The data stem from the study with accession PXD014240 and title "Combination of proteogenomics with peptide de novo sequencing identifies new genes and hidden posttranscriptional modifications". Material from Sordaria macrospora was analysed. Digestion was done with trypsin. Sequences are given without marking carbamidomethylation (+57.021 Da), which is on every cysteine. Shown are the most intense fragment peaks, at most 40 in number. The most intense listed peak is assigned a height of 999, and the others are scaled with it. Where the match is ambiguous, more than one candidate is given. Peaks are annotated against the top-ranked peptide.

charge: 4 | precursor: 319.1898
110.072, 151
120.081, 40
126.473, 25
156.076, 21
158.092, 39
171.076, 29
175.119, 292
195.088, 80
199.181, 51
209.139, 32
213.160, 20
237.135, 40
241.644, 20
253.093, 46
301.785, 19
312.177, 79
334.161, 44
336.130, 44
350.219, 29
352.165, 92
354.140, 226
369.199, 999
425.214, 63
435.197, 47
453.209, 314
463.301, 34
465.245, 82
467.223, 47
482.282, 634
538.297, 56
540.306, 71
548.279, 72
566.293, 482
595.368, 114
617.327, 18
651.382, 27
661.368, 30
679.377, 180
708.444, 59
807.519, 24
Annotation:
immonium H	110.072
y(1)-NH3	158.092
y(1)	175.119
internal GH	195.088
internal HV-CO	209.139
internal VL	213.160
internal HV	237.135
y(4)^2	241.644
internal DH	253.093
y(2)	312.177
internal TDH-H2O	336.130
internal HVL	350.219
internal TDH	354.140
y(3)	369.199
internal TDHV	453.209
internal HVLI	463.301
internal DHVL	465.245
b(4)	467.223
y(4)	482.282
a(5)	538.297
b(5)-H2O	548.279
b(5)	566.293
y(5)	595.368
a(6)	651.382
b(6)-H2O	661.368
b(6)	679.377
y(6)	708.444
y(7)	807.519
Candidates, best first:
- ITDHVLIIGHR, probability 0.99
PTMs: none | Molecular formula: C57H96N18O15 | Backbone bonds with an ion: 7 of 10 | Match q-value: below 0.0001 | From protein: 6-phosphofructo-2-kinase domain-containing protein (SMACR_02421, A0A8S8ZI60) | Position in protein: 609-619 | Protein's organism: Sordaria macrospora | Measured neutral mass: 1272.730 Da